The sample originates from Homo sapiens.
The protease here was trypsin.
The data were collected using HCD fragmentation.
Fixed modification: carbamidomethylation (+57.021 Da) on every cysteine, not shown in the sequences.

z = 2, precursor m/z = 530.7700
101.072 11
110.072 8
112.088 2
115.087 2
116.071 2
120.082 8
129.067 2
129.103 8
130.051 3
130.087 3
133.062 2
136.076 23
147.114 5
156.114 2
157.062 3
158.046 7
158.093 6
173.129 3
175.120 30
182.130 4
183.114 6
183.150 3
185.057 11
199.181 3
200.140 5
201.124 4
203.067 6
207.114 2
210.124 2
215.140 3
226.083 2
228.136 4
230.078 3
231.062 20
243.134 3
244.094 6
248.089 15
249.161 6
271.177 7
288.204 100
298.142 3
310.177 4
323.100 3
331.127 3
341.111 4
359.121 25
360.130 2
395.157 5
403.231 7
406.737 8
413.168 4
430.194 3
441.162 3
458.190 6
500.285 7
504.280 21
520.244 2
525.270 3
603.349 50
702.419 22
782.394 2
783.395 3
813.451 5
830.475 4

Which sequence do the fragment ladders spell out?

The 2+ precursor at m/z 530.7700 corresponds to a neutral mass of 1059.525 Da.

y ions: C-terminus first, starting mass water plus a proton (19.018):
y1 175.120: +156.102 = R
y2 288.204: +113.084 = L/I
y3 403.231: +115.027 = D
y4 504.280: +101.049 = T
y5 603.349: +99.069 = V
y6 702.419: +99.070 = V
y7 830.475: +128.056 = Q
The last y ion falls 230.06 short of MH+, which corresponds to a mass that would fit D + D

The b ions, taken from the N-terminus, build up from a proton (1.007):
b2 231.062: +230.055 = a mass that would fit D + D
b3 359.121: +128.059 = Q
b4 458.190: +99.069 = V

So far the sequence reads {230.055}QVVTDLR, with masses in place of the unread parts. Read L as L or I.

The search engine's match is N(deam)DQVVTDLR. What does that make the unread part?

230.055 Da is N(deam)D, whose residues add up to 230.054.
Total: 1059.520 Da calculated, 1059.525 Da from the precursor.

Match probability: 99%
Marked peaks: 175.120 (y1), 288.204 (y2), 403.231 (y3), 504.280 (y4), 603.349 (y5), 702.419 (y6), 830.475 (y7), 231.062 (b2), 359.121 (b3), 458.190 (b4), 158.093 (y1-NH3), 271.177 (y2-NH3), 813.451 (y7-NH3), 406.737 (y7-H2O 2+), 341.111 (b3-H2O), 441.162 (b4-NH3), 203.067 (a2), 331.127 (a3), 430.194 (a4), 173.129 (VT-CO internal), 183.114 (VT-H2O internal), 200.140 (QV-CO internal), 201.124 (VT internal), 228.136 (QV internal), 244.094 (DQ internal), 101.072 (imm. Q), 112.088 (imm. R-NH3)